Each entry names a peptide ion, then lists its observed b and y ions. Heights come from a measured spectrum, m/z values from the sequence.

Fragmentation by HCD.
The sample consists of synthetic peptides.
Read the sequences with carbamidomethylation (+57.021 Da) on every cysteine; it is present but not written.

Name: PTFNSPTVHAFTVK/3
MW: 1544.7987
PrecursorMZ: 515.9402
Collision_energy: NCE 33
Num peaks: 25
147.113 96 y1+
199.108 75 b2+
246.181 21 y2+
347.229 17 y3+
351.700 48 y6++
460.219 14 b4+
491.243 25 b9++
494.297 26 y4+
500.285 100 y9++
526.762 28 b10++
543.801 42 y10++
547.251 25 b5+
565.334 55 y5+
600.296 14 b11++
600.822 27 y11++
650.820 11 b12++
674.356 43 y12++
702.393 76 y6+
724.880 25 y13++
801.462 20 y7+
844.420 11 b8+
902.509 20 y8+
999.562 67 y9+
1086.594 29 y10+
1200.637 10 y11+

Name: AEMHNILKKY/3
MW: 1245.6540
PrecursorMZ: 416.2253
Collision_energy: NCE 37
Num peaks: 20
182.081 24 y1+
201.087 41 b2+
276.181 1 y4++
292.118 2 b5++
310.176 100 y2+
332.127 1 b3+
332.723 1 y5++
389.745 1 y6++
438.271 33 y3+
458.274 27 y7++
469.186 6 b4+
469.250 1 b8++
523.794 5 y8++
551.355 11 y4+
583.229 14 b5+
588.316 1 y9++
664.439 4 y5+
696.313 4 b6+
778.482 9 y6+
915.541 4 y7+

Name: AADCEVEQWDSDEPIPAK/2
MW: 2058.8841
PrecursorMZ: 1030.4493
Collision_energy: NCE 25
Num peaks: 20
147.113 10 y1+
315.203 100 y3+
525.340 22 y5+
547.182 13 b5+
646.250 32 b6+
654.382 11 y6+
769.409 8 y7+
775.293 13 b7+
856.441 14 y8+
903.351 16 b8+
971.468 29 y9+
1089.431 11 b9+
1157.547 34 y10+
1204.458 10 b10+
1285.606 31 y11+
1414.649 52 y12+
1513.717 20 y13+
1535.559 7 b13+
1642.760 6 y14+
1745.696 13 b15+

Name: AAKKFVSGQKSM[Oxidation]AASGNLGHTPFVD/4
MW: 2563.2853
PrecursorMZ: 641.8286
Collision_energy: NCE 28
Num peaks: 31
134.045 43 y1+
143.081 1 b2+
200.139 2 b4++
233.113 18 y2+
271.176 2 b3+
399.271 3 b4+
474.590 3 b14+++
477.234 3 y4+
503.601 1 b15+++
523.311 3 b10++
546.340 3 b5+
560.623 4 b17+++
566.827 1 b11++
598.317 4 b18+++
617.324 2 b19+++
640.345 4 b12++
645.408 4 b6+
663.011 10 b20+++
675.864 5 b13++
696.693 42 b21+++
711.382 9 b14++
729.044 8 b22+++
778.067 100 b23+++
783.409 6 b16++
811.090 13 b24+++
840.430 12 b17++
885.446 2 y8+
896.972 2 b18++
925.483 4 b19++
994.013 4 b20++
1044.536 7 b21++

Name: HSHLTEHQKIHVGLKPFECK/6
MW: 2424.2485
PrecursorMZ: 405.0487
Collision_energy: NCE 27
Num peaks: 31
147.113 14 y1+
181.582 19 b3++
225.098 16 b2+
281.468 17 b7+++
288.648 8 b5++
307.143 24 y2+
340.657 34 y5++
353.169 7 b6++
359.864 6 y9+++
362.157 23 b3+
404.548 8 b10+++
404.705 22 y6++
405.550 100 y10+++
421.699 12 b7++
436.186 10 y3+
443.245 4 y11+++
450.234 42 b11+++
461.247 6 y7++
485.943 9 y12+++
489.758 58 y8++
502.264 7 b13+++
539.292 19 y9++
539.958 13 b14+++
574.315 9 y14+++
583.254 12 y4+
606.318 9 b10++
607.821 7 y10++
664.363 4 y11++
680.307 64 y5+
705.331 11 b6+
808.402 6 y6+